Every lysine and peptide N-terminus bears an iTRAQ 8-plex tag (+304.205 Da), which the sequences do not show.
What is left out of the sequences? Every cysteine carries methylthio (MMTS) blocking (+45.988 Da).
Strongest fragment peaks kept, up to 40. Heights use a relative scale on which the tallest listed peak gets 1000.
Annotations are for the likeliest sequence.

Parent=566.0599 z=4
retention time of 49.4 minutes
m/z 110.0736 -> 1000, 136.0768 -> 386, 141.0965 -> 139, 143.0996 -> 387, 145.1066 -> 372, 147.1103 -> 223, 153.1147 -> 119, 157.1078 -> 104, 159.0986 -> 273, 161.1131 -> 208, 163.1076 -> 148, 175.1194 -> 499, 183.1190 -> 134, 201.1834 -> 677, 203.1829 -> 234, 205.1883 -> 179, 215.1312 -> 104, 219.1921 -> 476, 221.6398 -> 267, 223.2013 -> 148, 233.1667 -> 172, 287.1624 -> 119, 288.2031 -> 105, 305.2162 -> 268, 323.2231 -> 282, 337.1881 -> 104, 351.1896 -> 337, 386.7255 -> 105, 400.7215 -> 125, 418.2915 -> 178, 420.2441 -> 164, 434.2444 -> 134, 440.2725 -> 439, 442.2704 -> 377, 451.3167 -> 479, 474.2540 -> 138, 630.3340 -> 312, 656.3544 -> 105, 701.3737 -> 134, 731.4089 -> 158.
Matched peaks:
110.0736 H immonium
157.1078 y1-H2O
175.1194 y1
221.6398 b1^2
287.1624 b2^2
337.1881 y6^2
351.1896 b4^2
400.7215 b5^2
442.2704 b1
474.2540 b6^2
630.3340 b3
656.3544 y6-NH3
701.3737 b4
Top hit: HMGAVFLLSQEAGGDLRR
Estimated probability: 90%
Molecular formula: C91[13C]7H161N30[15N]O28S; Explained intensity: 35%; Cleavages seen: 8 of 17; Protein: Integrin alpha-3 (ITGA3, P26006); Protein's organism: Homo sapiens; Neutral mass: 2260.210 Da; Order not shown by the fragments: L7-A12, G13-R17

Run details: This sample is of Homo sapiens origin. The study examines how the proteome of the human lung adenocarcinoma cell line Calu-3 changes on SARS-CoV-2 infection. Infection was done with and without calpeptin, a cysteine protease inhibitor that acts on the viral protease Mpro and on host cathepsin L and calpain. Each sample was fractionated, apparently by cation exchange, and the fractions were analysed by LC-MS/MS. Sample conditions: strain: Calu-3; material: cells. The protease here was trypsin. Instrument | TripleTOF 5600.